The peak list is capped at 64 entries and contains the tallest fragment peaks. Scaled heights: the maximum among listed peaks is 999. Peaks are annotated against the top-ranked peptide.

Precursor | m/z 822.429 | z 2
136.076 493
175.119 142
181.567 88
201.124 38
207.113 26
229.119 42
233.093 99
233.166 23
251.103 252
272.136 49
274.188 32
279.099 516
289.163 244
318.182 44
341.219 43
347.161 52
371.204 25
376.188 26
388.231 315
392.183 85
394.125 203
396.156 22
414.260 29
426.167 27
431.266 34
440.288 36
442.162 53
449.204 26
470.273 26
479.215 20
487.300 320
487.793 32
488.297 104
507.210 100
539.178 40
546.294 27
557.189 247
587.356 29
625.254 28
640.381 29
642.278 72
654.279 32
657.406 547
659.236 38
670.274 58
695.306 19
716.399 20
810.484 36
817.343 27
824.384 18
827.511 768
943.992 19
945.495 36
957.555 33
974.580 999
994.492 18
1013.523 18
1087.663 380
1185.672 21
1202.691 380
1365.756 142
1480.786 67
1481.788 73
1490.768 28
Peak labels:
175.12 y(1) +R
289.16 y(2) +N
388.23 y(3) +V
487.30 y(4) +V
657.41 y(5) +K[Acetyl]
827.51 y(6) +K[Acetyl]
414.26 y(6)²⁺
974.58 y(7) +F
487.79 y(7)²⁺
1087.66 y(8) +L
1202.69 y(9) +D
1365.76 y(10) +Y
1480.79 y(11) +D
279.10 b(2) +YD
442.16 b(3) +Y
557.19 b(4) +D
670.27 b(5) +L
817.34 b(6) +F
272.14 y(2)-NH3
371.20 y(3)-NH3
470.27 y(4)-NH3
640.38 y(5)-NH3
810.48 y(6)-NH3
957.56 y(7)-NH3
1185.67 y(9)-NH3
539.18 b(4)-H2O
251.10 a(2)
642.28 a(5)
201.12 int. DL-CO
229.12 int. DL
318.18 int. FK[Acetyl]
341.22 int. K[Acetyl]K[Acetyl]
376.19 int. DLF
392.18 int. YDL
394.13 int. DYD
431.27 int. LFK[Acetyl]
440.29 int. K[Acetyl]K[Acetyl]V
507.21 int. DYDL
546.29 int. DLFK[Acetyl]
587.36 int. FK[Acetyl]K[Acetyl]V
136.08 Y immonium
1481.79 y(11) 13C
Peptide: YDYDLFK[Acetyl]K[Acetyl]VVNR [fairly high]
Mods: acetylation on K7 and acetylation on K8
Molecular formula: C77H114N18O22
Calculated monoisotopic mass: 1642.8355 Da
Share of listed intensity explained: 90%
Backbone bonds with an ion: 11 of 11
Protein's organism: Saccharomyces cerevisiae

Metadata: Organism of origin: Saccharomyces cerevisiae. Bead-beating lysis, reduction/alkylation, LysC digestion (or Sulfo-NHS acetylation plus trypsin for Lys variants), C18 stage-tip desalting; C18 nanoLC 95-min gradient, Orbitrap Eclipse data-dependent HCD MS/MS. Conditions of this sample: material: cells; medium: medium lacking leucine and uracil. Peptides were generated by digestion with trypsin. The peptide ions were fragmented by HCD; the mass spectrometer was Orbitrap Eclipse.